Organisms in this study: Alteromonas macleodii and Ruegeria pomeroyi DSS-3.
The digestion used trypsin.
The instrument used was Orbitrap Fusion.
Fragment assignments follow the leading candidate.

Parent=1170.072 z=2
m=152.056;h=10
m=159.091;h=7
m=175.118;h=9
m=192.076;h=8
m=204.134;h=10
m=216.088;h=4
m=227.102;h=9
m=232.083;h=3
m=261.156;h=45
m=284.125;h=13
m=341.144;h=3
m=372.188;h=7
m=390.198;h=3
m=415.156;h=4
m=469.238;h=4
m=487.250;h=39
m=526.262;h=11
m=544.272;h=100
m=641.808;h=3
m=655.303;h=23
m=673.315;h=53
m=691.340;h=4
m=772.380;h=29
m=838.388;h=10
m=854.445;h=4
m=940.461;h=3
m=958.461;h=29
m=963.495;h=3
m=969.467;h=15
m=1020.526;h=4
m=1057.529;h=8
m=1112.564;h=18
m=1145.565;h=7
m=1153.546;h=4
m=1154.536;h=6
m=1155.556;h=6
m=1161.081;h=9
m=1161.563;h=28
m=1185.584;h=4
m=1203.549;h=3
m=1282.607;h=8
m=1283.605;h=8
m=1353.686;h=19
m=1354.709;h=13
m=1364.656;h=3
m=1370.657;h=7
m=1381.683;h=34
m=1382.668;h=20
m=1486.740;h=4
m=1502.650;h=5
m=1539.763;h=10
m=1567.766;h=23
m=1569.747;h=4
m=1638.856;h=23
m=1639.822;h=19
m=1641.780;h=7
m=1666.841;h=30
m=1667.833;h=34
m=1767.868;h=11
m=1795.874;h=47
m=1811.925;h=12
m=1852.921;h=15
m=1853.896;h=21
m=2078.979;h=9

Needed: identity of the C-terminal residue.
Lysine, K.

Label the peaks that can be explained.
204.134 y2 +GK | 261.156 y3 +G | 390.198 y4 +E | 487.250 y5 +P | 544.272 y6 +G | 673.315 y7 +E | 772.380 y8 +V | 958.461 y9 +W | 1057.529 y10 +V | 1185.584 y11 +Q | 1370.657 y13 +GQ | 1641.780 y15 +RD | 1811.925 y17 +GI | 1112.564 y21^2 | 415.156 b4 | 854.445 b8 | 969.467 b9 +D | 1154.536 b11 +GQ | 1282.607 b12 +Q | 641.808 b12^2 | 1381.683 b13 +V | 691.340 b13^2 | 1567.766 b14 +W | 1666.841 b15 +V | 1795.874 b16 +E | 2078.979 b19 +GPE | 372.188 y4-H2O | 469.238 y5-H2O | 526.262 y6-H2O | 655.303 y7-H2O | 940.461 y9-H2O | 1364.656 b13-NH3 | 1353.686 a13 | 1539.763 a14 | 1767.868 a16 | 1161.081 precursor-H2O^2 | 1161.563 precursor-NH3^2 | 227.102 PE internal | 284.125 EGP internal | 341.144 GPEG internal | 159.091 Imm-W | 1283.605 b12 M+1 | 1667.833 b15 M+1

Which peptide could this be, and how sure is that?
{"DANNLGIRDGQQVWVEGPEGGK": "almost certain"}

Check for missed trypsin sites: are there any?
Yes; the enzyme missed 1, after R8.

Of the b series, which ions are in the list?
b4, b8, b9, b11, b12, b13, b14, b15, b16 and b19.